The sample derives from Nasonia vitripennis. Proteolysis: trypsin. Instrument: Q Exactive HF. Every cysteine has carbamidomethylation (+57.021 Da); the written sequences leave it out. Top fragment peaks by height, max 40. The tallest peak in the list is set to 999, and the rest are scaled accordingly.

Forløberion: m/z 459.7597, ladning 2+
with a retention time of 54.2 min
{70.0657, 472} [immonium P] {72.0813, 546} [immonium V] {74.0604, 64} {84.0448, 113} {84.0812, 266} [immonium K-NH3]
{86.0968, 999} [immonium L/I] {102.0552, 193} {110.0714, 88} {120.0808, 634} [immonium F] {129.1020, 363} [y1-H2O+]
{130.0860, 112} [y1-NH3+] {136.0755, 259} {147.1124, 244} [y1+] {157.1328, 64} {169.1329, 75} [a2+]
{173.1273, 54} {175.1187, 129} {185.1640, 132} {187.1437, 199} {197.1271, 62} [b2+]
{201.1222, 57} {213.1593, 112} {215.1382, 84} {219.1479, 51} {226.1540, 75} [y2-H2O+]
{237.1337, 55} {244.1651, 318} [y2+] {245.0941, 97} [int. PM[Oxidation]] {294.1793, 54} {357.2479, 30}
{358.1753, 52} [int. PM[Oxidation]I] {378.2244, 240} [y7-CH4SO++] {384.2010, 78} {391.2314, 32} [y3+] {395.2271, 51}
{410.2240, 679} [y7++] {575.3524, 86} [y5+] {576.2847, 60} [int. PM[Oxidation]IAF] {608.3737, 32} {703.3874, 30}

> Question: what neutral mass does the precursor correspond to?
With 1.00728 as the proton mass, (m/z − 1.00728) × 2 = 917.505 Da.

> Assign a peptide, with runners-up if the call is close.
VPM[Oxidation]IAFPK
Certainty: very high, 99%

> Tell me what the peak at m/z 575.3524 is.
m/z 575.3524 is y5+: the last 5 residues (IAFPK), charge 1+.

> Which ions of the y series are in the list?
y1, y2, y3, y5 and y7.

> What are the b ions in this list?
b2.

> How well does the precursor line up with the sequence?
Calculated m/z: 459.7595; error: +0.4 ppm.